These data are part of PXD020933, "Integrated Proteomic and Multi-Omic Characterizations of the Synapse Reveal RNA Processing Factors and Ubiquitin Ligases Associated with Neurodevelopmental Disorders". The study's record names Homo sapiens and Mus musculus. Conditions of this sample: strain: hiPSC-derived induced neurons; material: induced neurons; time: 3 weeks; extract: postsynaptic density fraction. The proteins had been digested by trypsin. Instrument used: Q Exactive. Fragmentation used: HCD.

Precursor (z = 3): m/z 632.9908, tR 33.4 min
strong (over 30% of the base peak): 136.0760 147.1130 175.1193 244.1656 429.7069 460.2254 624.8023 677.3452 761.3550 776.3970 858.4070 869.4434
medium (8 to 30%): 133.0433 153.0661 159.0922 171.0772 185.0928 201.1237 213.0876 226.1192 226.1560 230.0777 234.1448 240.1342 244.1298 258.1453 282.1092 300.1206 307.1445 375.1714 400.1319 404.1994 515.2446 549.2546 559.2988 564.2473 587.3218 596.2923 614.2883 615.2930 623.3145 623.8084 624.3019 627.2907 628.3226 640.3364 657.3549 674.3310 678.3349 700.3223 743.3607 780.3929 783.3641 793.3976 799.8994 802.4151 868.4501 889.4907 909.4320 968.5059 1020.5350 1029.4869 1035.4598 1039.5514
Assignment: IKTDGAAPN[Deamidated]VAPSDVGGGGGR
Posterior probability: 90%
Mods: deamidation on N9; Theoretical neutral mass: 1895.9337 Da; Precursor error: +8.9 ppm; Bond coverage: 11 of 20; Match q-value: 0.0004; Neutral mass: 1895.951 Da; Order taken from the database: I1-G5, P8-N9
Annotation: y1+ = 175.1193 | int(AAP) = 240.1342 | b5++ = 258.1453 | int(PSD-H2O) = 282.1092 | int(PSD) = 300.1206 | y10++ = 429.7069 | y6+ = 460.2254 | y7+ = 559.2988 | b7-NH3+ = 640.3364 | b7+ = 657.3549 | y8+ = 674.3310 | y9+ = 761.3550 | b17++ = 776.3970 | y10+ = 858.4070 | b9+ = 869.4434 | b10+ = 968.5059 | b11+ = 1039.5514